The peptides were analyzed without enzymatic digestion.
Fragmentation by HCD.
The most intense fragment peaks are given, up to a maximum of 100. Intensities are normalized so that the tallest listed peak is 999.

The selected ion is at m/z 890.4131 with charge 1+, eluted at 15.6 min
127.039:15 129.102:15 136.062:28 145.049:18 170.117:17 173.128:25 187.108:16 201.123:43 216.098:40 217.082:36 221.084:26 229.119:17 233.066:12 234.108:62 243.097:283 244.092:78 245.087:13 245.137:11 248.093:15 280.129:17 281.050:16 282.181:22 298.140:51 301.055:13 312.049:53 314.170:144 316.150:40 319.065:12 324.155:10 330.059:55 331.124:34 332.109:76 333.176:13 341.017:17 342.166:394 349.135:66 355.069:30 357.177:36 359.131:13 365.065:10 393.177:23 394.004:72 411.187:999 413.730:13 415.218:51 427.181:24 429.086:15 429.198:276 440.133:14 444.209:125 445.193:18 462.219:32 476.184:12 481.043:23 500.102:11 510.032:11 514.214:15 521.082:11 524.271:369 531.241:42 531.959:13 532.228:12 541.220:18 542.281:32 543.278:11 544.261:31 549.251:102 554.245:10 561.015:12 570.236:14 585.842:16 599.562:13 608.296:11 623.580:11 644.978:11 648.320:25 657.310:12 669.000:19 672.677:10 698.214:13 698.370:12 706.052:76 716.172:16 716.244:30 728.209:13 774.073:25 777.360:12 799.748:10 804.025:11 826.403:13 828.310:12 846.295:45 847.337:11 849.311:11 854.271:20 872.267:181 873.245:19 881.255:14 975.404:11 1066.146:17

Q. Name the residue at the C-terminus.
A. S = serine.

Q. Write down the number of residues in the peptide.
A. Its length is 8 residues.

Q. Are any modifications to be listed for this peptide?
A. Yes, report acetylation on the N-terminus.

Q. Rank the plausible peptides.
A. [+42.0106]-AEVSIDQS (high)

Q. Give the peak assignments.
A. 173.128 (int(SI-CO)) | 187.108 (int(VS)) | 201.123 (int(SI)) | 216.098 (y2-H2O) | 229.119 (int(EV)) | 234.108 (y2) | 243.097 (b2) | 244.092 (int(DQ)) | 298.140 (int(EVS-H2O)) | 314.170 (a3) | 316.150 (int(EVS)) | 331.124 (y3-H2O) | 342.166 (b3) | 349.135 (y3) | 357.177 (int(IDQ)) | 411.187 (b4-H2O) | 415.218 (int(VSID)) | 429.198 (b4) | 444.209 (y4-H2O) | 445.193 (y4-NH3) | 462.219 (y4) | 524.271 (b5-H2O) | 531.241 (y5-H2O) | 532.228 (y5-NH3) | 542.281 (b5) | 543.278 (b5+i) | 549.251 (y5) | 648.320 (y6) | 657.310 (b6) | 777.360 (y7)

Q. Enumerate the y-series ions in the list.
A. y2, y3, y4, y5, y6 and y7.